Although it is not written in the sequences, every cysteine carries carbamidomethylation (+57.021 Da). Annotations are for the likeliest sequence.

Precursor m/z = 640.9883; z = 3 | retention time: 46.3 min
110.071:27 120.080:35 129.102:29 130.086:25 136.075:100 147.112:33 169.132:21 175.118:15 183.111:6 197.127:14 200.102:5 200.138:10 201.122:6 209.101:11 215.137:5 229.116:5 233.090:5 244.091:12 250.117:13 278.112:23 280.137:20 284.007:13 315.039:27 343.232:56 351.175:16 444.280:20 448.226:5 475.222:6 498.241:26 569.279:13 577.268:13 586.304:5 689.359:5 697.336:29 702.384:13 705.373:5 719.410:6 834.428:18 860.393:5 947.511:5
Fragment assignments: 147.112 [y1 +K], 343.232 [y3 +PV], 444.280 [y4 +T], 719.410 [y6 +QF], 834.428 [y7 +D], 947.511 [y8 +L], 280.137 [b3 +AAH], 351.175 [b4 +A], 498.241 [b5 +F], 569.279 [b6 +A], 697.336 [b7 +Q], 860.393 [b8 +Y], 129.102 [y1-H2O], 130.086 [y1-NH3], 169.132 [PV-CO internal], 197.127 [PV internal], 200.102 [AQ internal], 201.122 [LD-CO internal], 209.101 [AH internal], 229.116 [LD internal], 244.091 [DQ internal], 250.117 [YN-CO internal], 278.112 [YN internal], 110.071 [immonium H], 120.080 [immonium F], 136.075 [immonium Y]
ID: AAHAFAQYNLDQFTPVK
Certainty: almost certain
Mods: none
Formula: C89H129N23O25
Calculated mass: 1919.9530 Da
Matched intensity: 81%
Cleavages seen: 12 of 16
Species: Homo sapiens
Observed mass: 1919.943 Da

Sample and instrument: Biological source: Homo sapiens. Fragmentation by HCD.